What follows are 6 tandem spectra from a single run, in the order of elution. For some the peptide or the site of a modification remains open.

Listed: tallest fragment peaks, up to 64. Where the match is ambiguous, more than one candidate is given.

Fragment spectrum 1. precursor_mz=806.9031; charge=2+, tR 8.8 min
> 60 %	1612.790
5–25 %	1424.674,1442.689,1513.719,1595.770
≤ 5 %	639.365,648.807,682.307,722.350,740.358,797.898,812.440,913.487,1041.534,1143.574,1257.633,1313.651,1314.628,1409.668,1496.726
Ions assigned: 812.44 y8, 913.49 y9, 1143.57 y11, 1257.63 y12, 1314.63 y13, 1442.69 y14, 1513.72 y15, 648.81 b13²⁺, 1409.67 b14, 1424.67 y14-H2O, 1496.73 y15-NH3, 682.31 b7-H2O, 797.90 precursor-H2O²⁺
Peptide: VAQGNTETATHN[Deamidated]AIGK
P(correct): 0.55

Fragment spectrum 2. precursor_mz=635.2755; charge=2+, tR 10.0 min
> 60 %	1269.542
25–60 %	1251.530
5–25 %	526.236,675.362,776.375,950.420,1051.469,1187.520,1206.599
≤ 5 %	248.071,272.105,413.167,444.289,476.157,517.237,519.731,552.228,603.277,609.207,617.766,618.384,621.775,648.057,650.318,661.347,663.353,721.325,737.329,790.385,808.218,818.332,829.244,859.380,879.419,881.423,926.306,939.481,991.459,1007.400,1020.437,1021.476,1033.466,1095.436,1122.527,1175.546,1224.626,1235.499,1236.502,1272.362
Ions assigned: 444.29 y4, 661.35 y6, 776.38 y7, 950.42 y8, 1051.47 y9, 526.24 y9²⁺, 609.21 b5, 1095.44 b10, 1033.47 y9-H2O, 517.24 y9-H2O²⁺, 476.16 b4-H2O, 603.28 precursor-CH4SO²⁺, 1269.54 precursor
Peptide: M[Oxidation]ATC[Propionamide]DGC[Carbamidomethyl]VAVR
P(correct): 0.90
Stretches of unproven order: M1-A2, G6-C7, V8-V10

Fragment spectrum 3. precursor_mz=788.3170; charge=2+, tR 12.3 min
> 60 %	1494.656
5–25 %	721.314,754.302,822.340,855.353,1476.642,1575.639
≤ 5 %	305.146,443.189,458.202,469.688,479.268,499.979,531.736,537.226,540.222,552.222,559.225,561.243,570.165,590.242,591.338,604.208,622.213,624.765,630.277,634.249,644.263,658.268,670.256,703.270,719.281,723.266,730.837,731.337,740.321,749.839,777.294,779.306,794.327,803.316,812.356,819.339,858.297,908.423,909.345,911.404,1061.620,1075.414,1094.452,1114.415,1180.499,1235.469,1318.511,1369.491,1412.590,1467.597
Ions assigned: 305.15 y3, 754.30 y7, 855.35 y8, 622.21 b6, 822.34 b8, 604.21 b6-H2O, 703.27 b7-H2O, 779.31 precursor-H2O²⁺
Peptide: SDASTC[Carbamidomethyl]VTSTTC[Carbamidomethyl]TGQ
P(correct): 0.90
Stretches of unproven order: S1-C6, S9-C12, T13-Q15

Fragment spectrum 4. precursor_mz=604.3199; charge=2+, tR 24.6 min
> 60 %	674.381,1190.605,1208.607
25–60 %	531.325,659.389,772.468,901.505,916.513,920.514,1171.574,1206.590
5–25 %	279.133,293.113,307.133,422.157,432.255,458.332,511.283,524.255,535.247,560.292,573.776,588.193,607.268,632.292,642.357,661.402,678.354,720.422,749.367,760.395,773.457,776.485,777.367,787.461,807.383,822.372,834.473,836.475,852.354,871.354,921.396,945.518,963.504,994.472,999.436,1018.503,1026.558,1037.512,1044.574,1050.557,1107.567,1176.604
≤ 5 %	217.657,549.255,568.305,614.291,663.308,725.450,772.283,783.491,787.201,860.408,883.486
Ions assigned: 432.26 y4, 531.33 y5, 659.39 y6, 772.47 y7, 901.51 y8, 1044.57 y9, 307.13 b2, 549.26 b4, 642.36 y6-NH3, 883.49 y8-H2O, 1026.56 y9-H2O, 860.41 b7-NH3, 279.13 a2
Peptide: YE[Methyl]ELQVTVGR
P(correct): 0.90
Stretches of unproven order: T7-R10

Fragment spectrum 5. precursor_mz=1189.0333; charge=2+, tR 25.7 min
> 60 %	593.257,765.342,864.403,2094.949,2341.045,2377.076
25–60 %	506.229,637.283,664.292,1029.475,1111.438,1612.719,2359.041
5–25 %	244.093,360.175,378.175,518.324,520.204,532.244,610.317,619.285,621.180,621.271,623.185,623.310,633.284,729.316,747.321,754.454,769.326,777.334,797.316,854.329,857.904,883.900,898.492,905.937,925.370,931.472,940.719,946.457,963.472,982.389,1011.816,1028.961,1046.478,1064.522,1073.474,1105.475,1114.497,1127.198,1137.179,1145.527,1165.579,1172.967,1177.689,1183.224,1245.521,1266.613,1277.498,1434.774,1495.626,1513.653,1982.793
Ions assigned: 506.23 y5, 593.26 y6, 664.29 y7, 765.34 y8, 864.40 y9, 963.47 y10, 1064.52 y11, 1165.58 y12, 1266.61 y13, 637.28 b6, 797.32 b7, 854.33 b8, 925.37 b9, 982.39 b10, 1111.44 b11, 1513.65 b15, 1612.72 b16, 747.32 y8-H2O, 946.46 y10-NH3, 2094.95 y22-H2O, 520.20 b5-H2O, 1495.63 b15-H2O
Peptide: TYSDAVC[Carbamidomethyl]GAGETTTVVTASQGSTN
P(correct): 0.99
Stretches of unproven order: T1-V6, Q20-N24

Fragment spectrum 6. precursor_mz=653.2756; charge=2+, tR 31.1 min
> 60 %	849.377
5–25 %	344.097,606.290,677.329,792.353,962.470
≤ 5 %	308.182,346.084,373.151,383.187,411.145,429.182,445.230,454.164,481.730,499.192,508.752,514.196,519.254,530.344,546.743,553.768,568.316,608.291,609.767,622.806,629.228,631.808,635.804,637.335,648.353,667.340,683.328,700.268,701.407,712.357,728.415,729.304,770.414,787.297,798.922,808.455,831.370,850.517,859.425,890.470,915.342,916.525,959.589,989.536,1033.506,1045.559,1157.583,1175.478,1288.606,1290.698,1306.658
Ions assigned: 519.25 y4, 606.29 y5, 677.33 y6, 792.35 y7, 849.38 y8, 962.47 y9, 481.73 y9²⁺, 1033.51 y10, 344.10 b3, 514.20 b5, 629.23 b6, 700.27 b7, 787.30 b8, 831.37 y8-H2O, 373.15 int(WAD)
Peptide: C[Pyro-carbamidomethyl]EALGDASWADK
P(correct): 0.75

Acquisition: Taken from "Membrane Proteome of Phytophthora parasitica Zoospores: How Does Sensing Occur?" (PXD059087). Species sampled: Phytophthora nicotianae. Experimental condition: material: zoospore cell body membrane fraction; time: zoospore stage; medium: V8 liquid medium, then 2% water agar for 7 days, zoospores released in water; extract: membrane-enriched (Mem-PER), SDS-PAGE gel band in-gel tryptic digest. The enzyme used for digestion was trypsin. Note that the instrument was timsTOF Pro.